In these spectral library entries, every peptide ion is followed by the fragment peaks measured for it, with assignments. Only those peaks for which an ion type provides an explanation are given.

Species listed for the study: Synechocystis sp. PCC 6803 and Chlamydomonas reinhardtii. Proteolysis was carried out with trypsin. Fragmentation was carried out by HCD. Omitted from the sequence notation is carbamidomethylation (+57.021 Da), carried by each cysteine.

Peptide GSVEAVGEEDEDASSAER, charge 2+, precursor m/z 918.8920
1464.600  14 "y14"
1393.569  32 "y13"
1294.497  100 "y12"
1276.495  7 "y12-H2O"
1237.480  17 "y11"
1108.435  18 "y10"
979.394  18 "y9"
864.364  7 "y8"
735.323  6 "y7"
620.297  16 "y6"
549.261  6 "y5"
444.207  15 "b5"
426.197  11 "b5-H2O"
300.155  8 "internal-VEA"
226.118  14 "b3-H2O"
Chance of being right: 0.99